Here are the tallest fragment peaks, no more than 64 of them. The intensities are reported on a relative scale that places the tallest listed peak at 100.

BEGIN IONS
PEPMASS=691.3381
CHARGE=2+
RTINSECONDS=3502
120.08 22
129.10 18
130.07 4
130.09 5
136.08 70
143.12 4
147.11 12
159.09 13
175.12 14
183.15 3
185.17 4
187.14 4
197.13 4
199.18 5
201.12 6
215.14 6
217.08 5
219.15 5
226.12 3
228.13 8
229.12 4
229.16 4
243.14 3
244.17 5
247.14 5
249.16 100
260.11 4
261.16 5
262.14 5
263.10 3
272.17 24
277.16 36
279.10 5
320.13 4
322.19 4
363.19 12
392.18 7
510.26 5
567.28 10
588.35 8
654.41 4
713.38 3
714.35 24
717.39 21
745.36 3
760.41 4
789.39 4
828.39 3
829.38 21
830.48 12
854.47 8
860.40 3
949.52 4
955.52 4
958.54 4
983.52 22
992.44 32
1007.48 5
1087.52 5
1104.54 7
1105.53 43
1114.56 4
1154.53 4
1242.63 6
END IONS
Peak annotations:
ion	m/z
y1 +K	147.11
y2 +N[+0.9840]	262.14
y3 +T	363.19
y4 +F	510.26
y5 +G	567.28
y6 +F	714.35
y7 +D	829.38
y8 +Y	992.44
y9 +L	1105.53
b2 +YI	277.16
y1-H2O	129.10
y1-NH3	130.09
y9-H2O	1087.52
a2	249.16
int TN[+0.9840]	217.08
int DF	263.10
int YD	279.10
int DFG	320.13
int LYD	392.18
F immonium	120.08
Y immonium	136.08
Proposed peptide: YILYDFGFTN[+0.9840]K
Chance of being right: 0.98
Modifications: deamidation on N10
Monoisotopic mass: 1380.6602 Da
Mass error: +1.1 ppm
Matched intensity: 62%
Bonds covered: 9 of 10
Order not fixed by the main ion series: Y1-I2

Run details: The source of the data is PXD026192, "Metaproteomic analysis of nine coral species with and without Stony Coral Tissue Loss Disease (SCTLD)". Recorded for this sample: organism: Pseudodiploria strigosa; material: coral nubbin (tissue with skeleton). The proteins had been digested by trypsin. The instrument was Orbitrap Fusion Lumos.